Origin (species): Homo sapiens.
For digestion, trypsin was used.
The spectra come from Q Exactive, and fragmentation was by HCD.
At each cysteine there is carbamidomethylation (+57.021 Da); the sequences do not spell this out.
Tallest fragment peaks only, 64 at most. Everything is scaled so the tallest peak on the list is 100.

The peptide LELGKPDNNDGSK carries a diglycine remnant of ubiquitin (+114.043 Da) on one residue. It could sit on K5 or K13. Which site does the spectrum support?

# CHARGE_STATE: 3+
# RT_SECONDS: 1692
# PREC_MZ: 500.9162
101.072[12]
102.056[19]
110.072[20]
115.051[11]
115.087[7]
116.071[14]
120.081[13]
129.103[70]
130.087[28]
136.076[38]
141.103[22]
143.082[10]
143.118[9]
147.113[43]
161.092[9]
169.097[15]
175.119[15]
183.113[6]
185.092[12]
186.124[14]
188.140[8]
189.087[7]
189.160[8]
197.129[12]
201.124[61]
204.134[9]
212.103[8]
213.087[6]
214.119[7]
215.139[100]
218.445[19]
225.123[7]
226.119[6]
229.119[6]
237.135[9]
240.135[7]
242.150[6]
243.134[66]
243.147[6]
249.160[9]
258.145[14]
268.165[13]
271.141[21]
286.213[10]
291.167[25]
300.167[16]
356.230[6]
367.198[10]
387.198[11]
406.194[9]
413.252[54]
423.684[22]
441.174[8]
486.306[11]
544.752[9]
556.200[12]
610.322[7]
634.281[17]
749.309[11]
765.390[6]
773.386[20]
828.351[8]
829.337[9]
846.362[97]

There is a fit between y1 at 147.113, y3 at 291.167 and y8 at 846.362 and K5, and none between y1 at 147.113, y3 at 291.167 and y8 at 846.362 and K13. LELGK(+114.04)PDNNDGSK, with K5 as the site.

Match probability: 98%
Peaks accounted for:
* 215.139 = a2
* 846.362 = y8
* 129.103 = y1-H2O
* 243.134 = b2
* 413.252 = int(LGK(+114.04))
* 147.113 = y1
* 130.087 = y1-NH3
* 291.167 = y3
* 423.684 = y8++
* 102.056 = immonium E
* 634.281 = y6
* 556.200 = int(PDNND)
* 749.309 = y7
* 829.337 = y8-NH3
* 406.194 = y4
* 544.752 = y9++
* 828.351 = y8-H2O
* 441.174 = int(PDNN)
* 225.123 = b2-H2O